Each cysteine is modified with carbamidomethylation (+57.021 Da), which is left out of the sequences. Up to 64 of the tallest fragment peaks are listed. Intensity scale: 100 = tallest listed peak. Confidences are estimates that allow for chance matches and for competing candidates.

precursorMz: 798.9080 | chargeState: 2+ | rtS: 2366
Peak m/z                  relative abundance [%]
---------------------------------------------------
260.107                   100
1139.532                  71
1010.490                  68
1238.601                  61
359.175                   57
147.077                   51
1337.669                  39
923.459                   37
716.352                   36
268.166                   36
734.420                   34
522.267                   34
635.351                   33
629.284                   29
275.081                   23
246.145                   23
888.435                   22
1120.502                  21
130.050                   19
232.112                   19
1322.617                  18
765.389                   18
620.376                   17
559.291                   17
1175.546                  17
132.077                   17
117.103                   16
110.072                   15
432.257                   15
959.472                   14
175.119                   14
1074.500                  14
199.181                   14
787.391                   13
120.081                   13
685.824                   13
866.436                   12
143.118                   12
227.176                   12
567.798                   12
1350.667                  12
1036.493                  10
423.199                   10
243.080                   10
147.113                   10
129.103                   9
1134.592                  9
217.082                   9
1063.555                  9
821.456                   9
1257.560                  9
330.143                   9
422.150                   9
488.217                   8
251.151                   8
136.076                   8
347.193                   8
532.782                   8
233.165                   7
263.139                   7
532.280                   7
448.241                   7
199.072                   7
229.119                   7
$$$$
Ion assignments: 147.113 [y1], 347.193 [y3], 448.241 [y4], 1120.502 [y10], 1257.560 [y11], 629.284 [y11^2], 685.824 [y12^2], 227.176 [b2], 1036.493 [b9], 129.103 [y1-18], 199.181 [a2], 110.072 [imm(H)]
Putative peptide: LILHDDDVDITAEK (strong)
Calculated monoisotopic mass: 1595.8043 Da
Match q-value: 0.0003
From protein: Large ribosomal subunit protein P1 (LOC116286508, A0A6P8H8Z8)
Location: 14-27
Measured neutral mass: 1595.801 Da
Cleavage: one end was not made by the enzyme
Residues the ladder does not order: D5-D9, A12-E13

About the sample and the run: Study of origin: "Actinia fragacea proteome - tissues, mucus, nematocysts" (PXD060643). Sample species: Actinia fragacea. Recorded for this sample: extract: SDT buffer protein extract, trypsin digest. The proteins had been digested by trypsin. The measurements used Q Exactive HF as the mass spectrometer and HCD for fragmentation.